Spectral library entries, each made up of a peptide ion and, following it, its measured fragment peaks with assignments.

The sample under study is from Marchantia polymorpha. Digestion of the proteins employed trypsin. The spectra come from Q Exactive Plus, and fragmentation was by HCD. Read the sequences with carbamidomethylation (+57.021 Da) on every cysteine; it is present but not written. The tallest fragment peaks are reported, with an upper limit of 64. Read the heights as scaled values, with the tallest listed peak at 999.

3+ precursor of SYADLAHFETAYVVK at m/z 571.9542
moz = 223.107, ab = 999, id = a2;
moz = 136.075, ab = 286, id = immonium Y;
moz = 732.379, ab = 225, id = y13^2;
moz = 547.287, ab = 153, id = y9^2;
moz = 147.112, ab = 136, id = y1;
moz = 251.102, ab = 131, id = b2;
moz = 956.495, ab = 119;
moz = 246.181, ab = 110, id = y2;
moz = 110.071, ab = 88, id = immonium H;
moz = 1119.509, ab = 84;
moz = 178.086, ab = 84;
moz = 129.102, ab = 78, id = y1-H2O;
moz = 130.086, ab = 62, id = y1-NH3;
moz = 696.860, ab = 60, id = y12^2;
moz = 1093.563, ab = 57, id = y9;
moz = 1218.573, ab = 56;
moz = 582.804, ab = 52, id = y10^2;
moz = 508.251, ab = 52;
moz = 300.154, ab = 50, id = internal-ADL;
moz = 809.438, ab = 46, id = y7;
moz = 207.112, ab = 41, id = internal-YA-CO;
moz = 639.349, ab = 38, id = y11^2;
moz = 480.255, ab = 33;
moz = 345.250, ab = 30, id = y3;
moz = 885.405, ab = 29;
moz = 655.322, ab = 28;
moz = 938.433, ab = 25;
moz = 209.103, ab = 22, id = internal-AH;
moz = 680.399, ab = 22, id = y6;
moz = 120.081, ab = 21, id = immonium F;
moz = 784.359, ab = 20;
moz = 160.075, ab = 20;
moz = 1164.592, ab = 18, id = y10;
moz = 848.390, ab = 17;
moz = 723.372, ab = 16, id = y13-H2O^2;
moz = 228.170, ab = 16, id = y2-H2O;
moz = 1317.635, ab = 15;
moz = 1048.464, ab = 15;
moz = 235.107, ab = 14, id = internal-YA;
moz = 813.911, ab = 14, id = y14^2;
moz = 749.320, ab = 14;
moz = 1091.507, ab = 13;
moz = 371.192, ab = 13, id = internal-ADLA;
moz = 322.140, ab = 12, id = b3;
moz = 285.134, ab = 12, id = internal-HF;
moz = 508.314, ab = 11, id = y4;
moz = 1147.545, ab = 11;
moz = 546.260, ab = 11;
moz = 229.117, ab = 10, id = internal-DL;
moz = 322.186, ab = 10, id = internal-LAH
Match probability: 0.99

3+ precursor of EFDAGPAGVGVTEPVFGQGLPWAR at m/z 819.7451
moz = 529.287, ab = 999, id = y4;
moz = 1227.660, ab = 582, id = y11;
moz = 884.474, ab = 567, id = y8;
moz = 1031.540, ab = 551, id = y9;
moz = 120.081, ab = 470, id = immonium F;
moz = 699.394, ab = 447, id = y6;
moz = 614.335, ab = 293, id = y11^2;
moz = 169.133, ab = 264, id = internal-PV-CO;
moz = 197.128, ab = 246, id = internal-PV;
moz = 341.218, ab = 239;
moz = 136.076, ab = 228;
moz = 175.119, ab = 204, id = y1;
moz = 844.384, ab = 182, id = b9;
moz = 374.133, ab = 143, id = b3-H2O;
moz = 129.102, ab = 138;
moz = 642.373, ab = 136, id = y5;
moz = 159.091, ab = 127, id = immonium W;
moz = 102.055, ab = 122, id = a1;
moz = 827.461, ab = 118, id = y7;
moz = 265.117, ab = 104;
moz = 1230.557, ab = 101, id = b13;
moz = 382.207, ab = 99, id = internal-PAGVG;
moz = 249.123, ab = 97, id = a2;
moz = 1457.726, ab = 92, id = y13;
moz = 1000.465, ab = 90, id = b11;
moz = 265.147, ab = 89, id = y4^2;
moz = 187.071, ab = 88, id = internal-DA;
moz = 670.285, ab = 80, id = b7-H2O;
moz = 1212.537, ab = 80, id = b13-H2O;
moz = 727.302, ab = 78, id = b8-H2O;
moz = 826.370, ab = 78, id = b9-H2O;
moz = 901.401, ab = 77, id = b10;
moz = 226.118, ab = 77, id = internal-AGP;
moz = 972.473, ab = 76, id = a11;
moz = 502.193, ab = 76, id = b5-H2O;
moz = 246.156, ab = 74, id = y2;
moz = 240.134, ab = 71, id = internal-GVT-H2O;
moz = 445.172, ab = 71, id = b4-H2O;
moz = 231.096, ab = 69, id = internal-TE;
moz = 101.071, ab = 69, id = immonium Q;
moz = 512.261, ab = 69, id = y4-NH3;
moz = 259.106, ab = 68, id = b2-H2O;
moz = 186.088, ab = 63, id = internal-GQ;
moz = 201.122, ab = 63, id = internal-VT;
moz = 258.146, ab = 62, id = internal-GVT;
moz = 293.112, ab = 60;
moz = 987.542, ab = 60;
moz = 745.311, ab = 59, id = b8;
moz = 169.096, ab = 56, id = internal-PA;
moz = 333.155, ab = 56, id = internal-FGQ;
moz = 344.196, ab = 56, id = internal-PVF;
moz = 213.087, ab = 55, id = internal-TE-H2O;
moz = 688.284, ab = 55, id = b7;
moz = 810.411, ab = 54, id = y7-NH3;
moz = 244.165, ab = 54;
moz = 1345.658, ab = 54;
moz = 147.113, ab = 53;
moz = 392.143, ab = 53, id = b3;
moz = 800.463, ab = 53;
moz = 520.209, ab = 53, id = b5;
moz = 697.317, ab = 52;
moz = 787.378, ab = 51;
moz = 867.431, ab = 49, id = y8-NH3;
moz = 171.113, ab = 48, id = internal-GL
Match probability: 0.99

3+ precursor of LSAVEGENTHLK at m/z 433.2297
moz = 143.118, ab = 999;
moz = 136.075, ab = 682;
moz = 798.408, ab = 410, id = y7;
moz = 927.451, ab = 387, id = y8;
moz = 197.128, ab = 325;
moz = 120.081, ab = 292;
moz = 102.055, ab = 265, id = immonium E;
moz = 171.112, ab = 262;
moz = 514.241, ab = 256;
moz = 201.123, ab = 254, id = b2;
moz = 129.102, ab = 231, id = y1-H2O;
moz = 370.705, ab = 225;
moz = 159.076, ab = 224;
moz = 147.113, ab = 220, id = y1;
moz = 173.128, ab = 211, id = a2;
moz = 455.223, ab = 184, id = y8-H2O^2;
moz = 689.328, ab = 175;
moz = 175.118, ab = 147;
moz = 624.805, ab = 142;
moz = 130.086, ab = 137, id = y1-NH3;
moz = 215.139, ab = 135;
moz = 272.172, ab = 134;
moz = 131.081, ab = 120;
moz = 513.763, ab = 117, id = y9^2;
moz = 413.166, ab = 115;
moz = 658.799, ab = 107;
moz = 909.443, ab = 106, id = y8-H2O;
moz = 258.145, ab = 105, id = internal-SAV;
moz = 183.113, ab = 103, id = b2-H2O;
moz = 649.797, ab = 98;
moz = 229.118, ab = 98;
moz = 265.117, ab = 97;
moz = 576.785, ab = 95;
moz = 515.254, ab = 91;
moz = 680.318, ab = 91;
moz = 129.066, ab = 87;
moz = 740.406, ab = 84;
moz = 770.864, ab = 83;
moz = 464.229, ab = 82, id = y8^2;
moz = 397.254, ab = 79, id = y3;
moz = 225.123, ab = 78;
moz = 384.859, ab = 78;
moz = 612.348, ab = 77, id = y5;
moz = 254.149, ab = 76, id = b3-H2O;
moz = 260.196, ab = 75, id = y2;
moz = 213.123, ab = 73;
moz = 1026.521, ab = 68, id = y9;
moz = 362.192, ab = 67, id = y6-H2O^2;
moz = 235.144, ab = 65;
moz = 715.287, ab = 61;
moz = 288.202, ab = 58;
moz = 910.433, ab = 57;
moz = 199.107, ab = 55;
moz = 644.329, ab = 54;
moz = 110.071, ab = 54, id = immonium H;
moz = 652.301, ab = 54;
moz = 706.811, ab = 52;
moz = 227.102, ab = 51;
moz = 546.284, ab = 49;
moz = 549.278, ab = 49, id = y10^2;
moz = 173.091, ab = 49;
moz = 741.388, ab = 48, id = y6;
moz = 293.112, ab = 48;
moz = 528.255, ab = 47
Match probability: 0.99